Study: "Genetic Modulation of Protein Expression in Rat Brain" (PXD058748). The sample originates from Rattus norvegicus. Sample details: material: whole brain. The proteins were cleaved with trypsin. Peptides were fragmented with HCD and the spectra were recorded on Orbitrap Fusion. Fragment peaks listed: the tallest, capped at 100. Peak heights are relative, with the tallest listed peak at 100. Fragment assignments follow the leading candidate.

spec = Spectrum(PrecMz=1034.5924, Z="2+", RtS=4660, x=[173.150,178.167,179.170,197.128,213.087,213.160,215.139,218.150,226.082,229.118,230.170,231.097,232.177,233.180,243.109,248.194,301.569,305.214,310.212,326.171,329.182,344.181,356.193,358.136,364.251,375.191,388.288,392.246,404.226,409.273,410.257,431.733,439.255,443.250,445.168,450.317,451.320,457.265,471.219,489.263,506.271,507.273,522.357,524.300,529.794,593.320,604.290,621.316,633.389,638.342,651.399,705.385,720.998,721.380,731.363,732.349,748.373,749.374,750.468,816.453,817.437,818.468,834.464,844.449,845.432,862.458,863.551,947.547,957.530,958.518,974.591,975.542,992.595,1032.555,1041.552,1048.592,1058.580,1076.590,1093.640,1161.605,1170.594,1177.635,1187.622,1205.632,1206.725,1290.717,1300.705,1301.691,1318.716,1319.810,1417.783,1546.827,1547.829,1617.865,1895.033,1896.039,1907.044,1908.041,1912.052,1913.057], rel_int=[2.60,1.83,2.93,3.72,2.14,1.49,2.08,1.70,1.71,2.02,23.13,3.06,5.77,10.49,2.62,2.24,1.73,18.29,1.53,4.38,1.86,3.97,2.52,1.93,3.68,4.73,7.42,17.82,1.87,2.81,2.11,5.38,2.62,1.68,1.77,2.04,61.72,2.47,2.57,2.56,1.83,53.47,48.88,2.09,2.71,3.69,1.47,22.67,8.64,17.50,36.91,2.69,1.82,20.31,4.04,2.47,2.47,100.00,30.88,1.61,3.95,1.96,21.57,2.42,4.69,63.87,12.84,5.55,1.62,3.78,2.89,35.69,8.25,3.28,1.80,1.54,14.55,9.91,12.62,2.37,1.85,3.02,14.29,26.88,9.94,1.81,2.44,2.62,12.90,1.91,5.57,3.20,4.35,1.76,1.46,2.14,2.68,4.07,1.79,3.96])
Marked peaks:
451.320: y1 +K(tmtpro)
522.357: y2 +A
651.399: y3 +E
750.468: y4 +V
863.551: y5 +I
992.595: y6 +E
1093.640: y7 +T
1206.725: y8 +L
1319.810: y9 +I
392.246: b1 +(tmtpro)-S
507.273: b2 +D
621.316: b3 +N
749.374: b4 +Q
862.458: b5 +I
975.542: b6 +L
1076.590: b7 +T
1205.632: b8 +E
1318.716: b9 +I
1417.783: b10 +V
1546.827: b11 +E
1617.865: b12 +A
633.389: y3-H2O
974.591: y6-H2O
489.263: b2-H2O
604.290: b3-NH3
731.363: b4-H2O
732.349: b4-NH3
844.449: b5-H2O
845.432: b5-NH3
957.530: b6-H2O
958.518: b6-NH3
1058.580: b7-H2O
1187.622: b8-H2O
1300.705: b9-H2O
1301.691: b9-NH3
364.251: a1
593.320: a3
721.380: a4
834.464: a5
947.547: a6
1048.592: a7
1177.635: a8
1290.717: a9
197.128: LT-H2O internal
213.087: TE-H2O internal
213.160: IV internal
215.139: LT internal
229.118: VE internal
231.097: TE internal
243.109: NQ internal
326.171: LTE-H2O internal
344.181: LTE internal
356.193: NQI internal
358.136: DNQ internal
443.250: TEIV internal
457.265: ILTE internal
471.219: DNQI internal
305.214: tag ion
1547.829: b11 isotope
Proposed peptides: {"(tmtpro)-SDNQILTEIVEAK(tmtpro)": "confident"}
Mods: a TMTpro tag on the N-terminus and a TMTpro tag on K13
Elemental formula: C78[13C]14H156N18[15N]4O30
Calculated monoisotopic mass: 2067.1709 Da
Precursor mass error: -0.3 ppm
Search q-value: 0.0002
Measured neutral mass: 2067.170 Da
Order not fixed by the main ion series: none